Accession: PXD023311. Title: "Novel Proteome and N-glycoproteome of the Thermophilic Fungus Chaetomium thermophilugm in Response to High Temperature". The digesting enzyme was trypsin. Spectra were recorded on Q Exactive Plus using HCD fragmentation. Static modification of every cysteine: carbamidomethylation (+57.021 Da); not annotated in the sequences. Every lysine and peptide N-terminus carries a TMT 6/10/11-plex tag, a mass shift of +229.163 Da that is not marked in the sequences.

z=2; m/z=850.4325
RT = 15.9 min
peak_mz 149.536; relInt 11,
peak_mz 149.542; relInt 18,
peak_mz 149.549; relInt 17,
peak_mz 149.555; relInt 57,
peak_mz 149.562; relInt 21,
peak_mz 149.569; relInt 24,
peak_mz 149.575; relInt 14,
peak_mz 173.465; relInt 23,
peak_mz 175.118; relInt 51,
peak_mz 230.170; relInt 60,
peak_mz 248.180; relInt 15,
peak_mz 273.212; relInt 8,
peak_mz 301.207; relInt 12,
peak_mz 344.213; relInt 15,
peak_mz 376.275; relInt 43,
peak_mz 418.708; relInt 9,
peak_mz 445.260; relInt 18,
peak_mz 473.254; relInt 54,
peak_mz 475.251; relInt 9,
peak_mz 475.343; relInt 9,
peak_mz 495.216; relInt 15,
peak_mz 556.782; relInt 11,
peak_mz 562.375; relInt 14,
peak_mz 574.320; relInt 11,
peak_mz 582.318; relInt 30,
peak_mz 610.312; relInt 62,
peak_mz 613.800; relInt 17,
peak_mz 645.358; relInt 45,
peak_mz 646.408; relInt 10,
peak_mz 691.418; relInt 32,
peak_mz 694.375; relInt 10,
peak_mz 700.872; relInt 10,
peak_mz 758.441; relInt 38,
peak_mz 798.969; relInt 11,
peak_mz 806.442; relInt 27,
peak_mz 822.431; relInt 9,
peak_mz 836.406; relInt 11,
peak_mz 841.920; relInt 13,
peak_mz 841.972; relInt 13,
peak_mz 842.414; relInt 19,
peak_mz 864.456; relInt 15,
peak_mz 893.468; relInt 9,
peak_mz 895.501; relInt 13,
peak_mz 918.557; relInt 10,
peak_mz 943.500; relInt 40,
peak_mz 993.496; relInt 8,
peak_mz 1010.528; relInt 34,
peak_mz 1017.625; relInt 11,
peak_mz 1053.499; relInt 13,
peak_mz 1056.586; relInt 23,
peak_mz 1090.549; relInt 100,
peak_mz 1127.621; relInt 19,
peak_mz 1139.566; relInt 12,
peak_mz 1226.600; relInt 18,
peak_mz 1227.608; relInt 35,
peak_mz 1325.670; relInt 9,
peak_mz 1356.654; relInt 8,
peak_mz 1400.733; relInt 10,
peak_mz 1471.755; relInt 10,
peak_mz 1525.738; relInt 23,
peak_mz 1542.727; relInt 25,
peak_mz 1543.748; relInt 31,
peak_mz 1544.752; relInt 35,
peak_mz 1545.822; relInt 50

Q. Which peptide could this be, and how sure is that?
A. NEHPELYNIADR 99%

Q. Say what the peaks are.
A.
mz,ion
175.118,y1
864.456,y7
993.496,y8
1090.549,y9
1227.608,y10
1356.654,y11
344.213,b1
473.254,b2
610.312,b3
836.406,b5
475.251,b6++
556.782,b7++
1226.600,b8
613.800,b8++
1525.738,b11
445.260,a2
582.318,a3
841.920,prec-NH3++
230.170,cleaved tag
842.414,prec-NH3++ isotope

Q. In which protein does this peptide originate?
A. Hydrolase-like protein (CTHT_0049390, G0SB94, Chaetomium thermophilum), residues 388 to 399.

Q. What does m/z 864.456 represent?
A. The peak at m/z 864.456 comes from y7, that is, the last 7 residues (LYNIADR), charge 1+.

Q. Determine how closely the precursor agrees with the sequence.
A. By calculation the m/z is 850.4337, which means an error of -1.4 ppm.

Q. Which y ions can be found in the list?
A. y1, y7, y8, y9, y10 and y11.